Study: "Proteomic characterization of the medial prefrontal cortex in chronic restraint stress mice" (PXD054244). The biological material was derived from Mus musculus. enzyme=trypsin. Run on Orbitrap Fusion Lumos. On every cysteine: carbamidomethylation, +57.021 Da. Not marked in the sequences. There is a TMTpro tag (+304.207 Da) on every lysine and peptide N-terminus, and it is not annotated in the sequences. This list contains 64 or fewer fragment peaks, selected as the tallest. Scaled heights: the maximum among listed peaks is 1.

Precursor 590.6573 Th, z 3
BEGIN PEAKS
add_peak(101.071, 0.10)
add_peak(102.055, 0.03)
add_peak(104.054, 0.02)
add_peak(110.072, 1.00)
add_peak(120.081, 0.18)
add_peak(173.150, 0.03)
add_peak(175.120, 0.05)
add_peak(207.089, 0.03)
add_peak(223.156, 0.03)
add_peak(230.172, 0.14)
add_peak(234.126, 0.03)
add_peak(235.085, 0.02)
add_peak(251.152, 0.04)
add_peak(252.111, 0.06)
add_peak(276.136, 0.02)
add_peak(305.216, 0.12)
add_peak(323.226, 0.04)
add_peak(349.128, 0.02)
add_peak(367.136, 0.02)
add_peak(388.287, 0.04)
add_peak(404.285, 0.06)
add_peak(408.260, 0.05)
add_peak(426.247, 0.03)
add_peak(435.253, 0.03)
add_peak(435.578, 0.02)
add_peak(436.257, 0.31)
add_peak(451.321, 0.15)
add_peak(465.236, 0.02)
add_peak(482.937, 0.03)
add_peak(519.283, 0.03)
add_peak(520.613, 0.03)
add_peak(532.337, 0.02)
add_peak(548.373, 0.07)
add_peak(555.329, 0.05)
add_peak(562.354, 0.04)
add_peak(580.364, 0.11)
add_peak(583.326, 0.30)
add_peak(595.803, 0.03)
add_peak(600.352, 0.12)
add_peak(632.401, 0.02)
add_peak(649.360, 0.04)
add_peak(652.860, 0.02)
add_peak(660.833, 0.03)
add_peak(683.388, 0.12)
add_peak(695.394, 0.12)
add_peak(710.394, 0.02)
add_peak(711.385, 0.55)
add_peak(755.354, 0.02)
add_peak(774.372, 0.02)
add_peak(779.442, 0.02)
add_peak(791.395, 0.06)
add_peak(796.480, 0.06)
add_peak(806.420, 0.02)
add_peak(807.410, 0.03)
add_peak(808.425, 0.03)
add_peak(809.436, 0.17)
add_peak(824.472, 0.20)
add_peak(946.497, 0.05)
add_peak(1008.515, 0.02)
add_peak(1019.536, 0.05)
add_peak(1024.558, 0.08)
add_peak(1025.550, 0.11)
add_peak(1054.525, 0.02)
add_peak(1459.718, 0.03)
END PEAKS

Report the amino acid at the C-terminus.
Lysine, K.

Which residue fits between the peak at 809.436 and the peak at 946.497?
The distance between the peaks is 137.061, which fits the residue mass of histidine (H), 137.059.

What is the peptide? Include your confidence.
1) MFQLHNDEK 0.99

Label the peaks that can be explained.
Q immonium 101.071, E immonium 102.055, M immonium 104.054, H immonium 110.072, F immonium 120.081, internal LH-CO 223.156, internal LH 251.152, internal HN 252.111, internal FQ 276.136, whole tag 305.216, internal HND 367.136, a1 408.260, b1 436.257, y1 451.321, y5-NH3++ 465.236, a2 555.329, y2-H2O 562.354, y2 580.364, b2 583.326, b7++ 595.803, a3 683.388, y3 695.394, b3 711.385, a4 796.480, y4 809.436, b4 824.472, y5 946.497

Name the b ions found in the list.
b1, b2, b3, b4 and b7.

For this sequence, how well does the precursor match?
The computed m/z is 590.6549; the error is therefore +4.1 ppm.

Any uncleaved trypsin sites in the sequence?
Missed cleavages: none.